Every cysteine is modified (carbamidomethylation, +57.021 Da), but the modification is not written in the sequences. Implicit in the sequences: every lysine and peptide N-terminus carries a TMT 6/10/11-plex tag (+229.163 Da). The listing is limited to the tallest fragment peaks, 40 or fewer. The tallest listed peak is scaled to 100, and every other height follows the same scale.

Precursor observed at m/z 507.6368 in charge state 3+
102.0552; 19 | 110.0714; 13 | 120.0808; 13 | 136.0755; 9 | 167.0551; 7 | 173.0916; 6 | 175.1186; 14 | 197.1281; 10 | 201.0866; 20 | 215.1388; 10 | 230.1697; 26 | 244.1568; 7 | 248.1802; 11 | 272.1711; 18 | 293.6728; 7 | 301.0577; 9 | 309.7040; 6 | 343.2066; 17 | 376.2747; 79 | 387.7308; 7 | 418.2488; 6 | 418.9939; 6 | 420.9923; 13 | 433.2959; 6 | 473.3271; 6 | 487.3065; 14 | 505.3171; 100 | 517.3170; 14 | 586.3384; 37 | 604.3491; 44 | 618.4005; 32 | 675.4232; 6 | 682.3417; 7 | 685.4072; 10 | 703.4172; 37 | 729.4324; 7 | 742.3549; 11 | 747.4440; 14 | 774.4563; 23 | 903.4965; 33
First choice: STVSVAEIEK 99%
PTMs: only the fixed ones | Formula: C61[13C]8H119N13[15N]2O22 | Theoretical neutral mass: 1519.8863 Da | Precursor error: +1.5 ppm | Bond coverage: 8 of 9 | Species: Oceanidesulfovibrio marinus | Observed mass: 1519.889 Da
Annotated peaks:
102.0552; 19 <Imm-E> | 110.0714; 13 <unassigned> | 120.0808; 13 <unassigned> | 136.0755; 9 <unassigned> | 167.0551; 7 <unassigned> | 173.0916; 6 <int(AE-28)> | 175.1186; 14 <unassigned> | 197.1281; 10 <unassigned> | 201.0866; 20 <int(AE)> | 215.1388; 10 <unassigned> | 230.1697; 26 <cleaved tag> | 244.1568; 7 <y2-18^2> | 248.1802; 11 <unassigned> | 272.1711; 18 <unassigned> | 293.6728; 7 <unassigned> | 301.0577; 9 <unassigned> | 309.7040; 6 <y3^2> | 343.2066; 17 <unassigned> | 376.2747; 79 <y1> | 387.7308; 7 <unassigned> | 418.2488; 6 <b2> | 418.9939; 6 <unassigned> | 420.9923; 13 <unassigned> | 433.2959; 6 <unassigned> | 473.3271; 6 <unassigned> | 487.3065; 14 <y2-18> | 505.3171; 100 <y2> | 517.3170; 14 <b3> | 586.3384; 37 <b4-18> | 604.3491; 44 <b4> | 618.4005; 32 <y3> | 675.4232; 6 <a5> | 682.3417; 7 <unassigned> | 685.4072; 10 <b5-18> | 703.4172; 37 <b5> | 729.4324; 7 <y4-18> | 742.3549; 11 <unassigned> | 747.4440; 14 <y4> | 774.4563; 23 <b6> | 903.4965; 33 <b7>

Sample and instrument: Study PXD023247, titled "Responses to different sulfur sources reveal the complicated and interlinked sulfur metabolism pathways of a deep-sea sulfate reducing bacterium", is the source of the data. The sample analysed here came from Oceanidesulfovibrio marinus. Experimental condition: run type: fraction series; strain: CS1; material: cells. Proteins were digested with trypsin. Acquired on Q Exactive Plus with HCD.